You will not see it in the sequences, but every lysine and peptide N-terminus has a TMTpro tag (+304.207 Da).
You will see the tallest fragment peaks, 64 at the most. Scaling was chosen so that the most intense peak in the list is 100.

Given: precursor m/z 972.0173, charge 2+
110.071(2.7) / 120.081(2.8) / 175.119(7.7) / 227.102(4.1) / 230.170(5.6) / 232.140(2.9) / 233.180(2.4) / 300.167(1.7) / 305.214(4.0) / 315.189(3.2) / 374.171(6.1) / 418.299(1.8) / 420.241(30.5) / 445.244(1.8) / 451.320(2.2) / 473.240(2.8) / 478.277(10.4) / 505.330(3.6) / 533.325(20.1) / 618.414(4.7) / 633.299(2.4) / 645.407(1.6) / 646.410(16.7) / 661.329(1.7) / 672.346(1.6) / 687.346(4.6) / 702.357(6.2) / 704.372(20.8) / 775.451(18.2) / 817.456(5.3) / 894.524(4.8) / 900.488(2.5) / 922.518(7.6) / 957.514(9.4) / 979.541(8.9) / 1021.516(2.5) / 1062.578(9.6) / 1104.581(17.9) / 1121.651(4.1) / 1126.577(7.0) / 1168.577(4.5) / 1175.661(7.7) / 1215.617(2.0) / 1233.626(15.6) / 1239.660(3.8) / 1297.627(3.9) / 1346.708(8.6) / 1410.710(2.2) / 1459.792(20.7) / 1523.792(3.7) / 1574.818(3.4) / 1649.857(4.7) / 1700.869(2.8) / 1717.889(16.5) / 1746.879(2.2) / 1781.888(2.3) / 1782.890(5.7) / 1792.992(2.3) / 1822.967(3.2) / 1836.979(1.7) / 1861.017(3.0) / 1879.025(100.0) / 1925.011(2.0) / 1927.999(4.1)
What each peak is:
175.119  y1
232.140  y2
478.277  y4
704.372  y6
817.456  y7
1021.516  y9
1168.577  y10
1297.627  y11
1410.710  y12
1523.792  y13
420.241  b1
533.325  b2
646.410  b3
775.451  b4
922.518  b5
979.541  b6
1126.577  b7
1239.660  b8
687.346  y6-NH3
900.488  y8-CH4SO
957.514  y9-CH4SO
1104.581  y10-CH4SO
1233.626  y11-CH4SO
1346.708  y12-CH4SO
1459.792  y13-CH4SO
1062.578  b7-CH4SO
1175.661  b8-CH4SO
505.330  a2
618.414  a3
894.524  a5
374.171  int. PEF
473.240  int. PEFV
120.081  F immonium
305.214  cleaved tag
Call: DLIEFGM[+15.9949]IPEFVGR
Estimated probability: 99%
Modifications: oxidation on M7
Elemental formula: C83[13C]7H140N18[15N]2O25S
Explained intensity: 60%
Protein: ATP-dependent clpX-like chaperone, mitochondrial (Clpx, Q9JHS4)
Position in protein: 487-500
Taxon: Mus musculus
Neutral mass: 1942.020 Da
Residues the ladder does not order: P9-E10, F11-V12

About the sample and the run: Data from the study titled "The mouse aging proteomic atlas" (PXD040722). The biological source of the sample is Mus musculus. Conditions of this sample: strain: C57BL/6J; genotype: wild type; mixed in run: ages 6, 15, 24 and 30 months. For digestion, trypsin was used. Data acquired on Orbitrap Fusion Lumos.